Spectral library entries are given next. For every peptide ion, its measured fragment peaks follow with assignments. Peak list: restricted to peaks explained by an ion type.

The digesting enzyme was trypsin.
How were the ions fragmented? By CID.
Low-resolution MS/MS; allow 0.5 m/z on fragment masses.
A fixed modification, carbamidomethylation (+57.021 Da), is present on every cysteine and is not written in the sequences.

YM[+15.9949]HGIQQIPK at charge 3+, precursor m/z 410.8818
<peaks>
129.09: 32.4 y1-H2O
136.11: 24.0 Y immonium
147.07: 27.6 y1
226.21: 33.5 y2-H2O
244.23: 80.4 y2
283.18: 25.4 a2
448.26: 28.2 b3
460.70: 23.9 y8(2+)
468.29: 37.3 y4-NH3
485.35: 100.0 y4
486.34: 27.5 y4 iso1
494.39: 31.3 b8(2+)
505.21: 58.8 b4
506.24: 20.3 b4 iso1
613.30: 86.2 y5
614.41: 30.8 y5 iso1
618.28: 46.5 b5
</peaks>
Confidence in the match: confident, 99%